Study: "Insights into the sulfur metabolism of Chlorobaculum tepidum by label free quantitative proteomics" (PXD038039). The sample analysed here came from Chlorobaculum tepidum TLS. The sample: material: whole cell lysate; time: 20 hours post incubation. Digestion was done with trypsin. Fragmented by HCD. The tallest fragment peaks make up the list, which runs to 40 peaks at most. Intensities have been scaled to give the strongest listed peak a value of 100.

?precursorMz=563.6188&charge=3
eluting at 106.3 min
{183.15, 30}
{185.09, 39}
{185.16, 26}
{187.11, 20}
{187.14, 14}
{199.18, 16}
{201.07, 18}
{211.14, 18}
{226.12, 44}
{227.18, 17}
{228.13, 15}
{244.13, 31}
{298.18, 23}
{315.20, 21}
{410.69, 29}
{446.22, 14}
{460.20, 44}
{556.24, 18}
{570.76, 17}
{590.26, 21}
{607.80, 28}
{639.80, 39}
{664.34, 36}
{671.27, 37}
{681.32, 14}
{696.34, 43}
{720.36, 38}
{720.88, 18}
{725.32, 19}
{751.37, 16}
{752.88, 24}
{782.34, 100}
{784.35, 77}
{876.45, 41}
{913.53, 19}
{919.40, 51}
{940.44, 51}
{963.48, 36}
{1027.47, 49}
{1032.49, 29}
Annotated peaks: 725.32 y6 | 782.34 y7 | 919.40 y8 | 460.20 y8++ | 1032.49 y9 | 590.26 y10++ | 639.80 y11++ | 696.34 y12++ | 752.88 y13++ | 185.09 b2 | 298.18 b3 | 607.80 y11-CH4SO++ | 664.34 y12-CH4SO++ | 720.88 y13-CH4SO++
Peptide candidates: {"SPLLVM(ox)LHGYGSNER": "99%"}
Mass error: -0.4 ppm; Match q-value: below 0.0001; From protein: Serine esterase (CT1856, Q8KBD2); Position in protein: 33-47; Organism: Chlorobaculum tepidum
Further peaks fit a co-eluting peptide: VSGVLDDFM(ox)K [z=2] - 187.11 b2 | 244.13 b3 | 556.24 y4 | 671.27 y5 | 784.35 y6 | 940.44 y8 | 1027.47 y9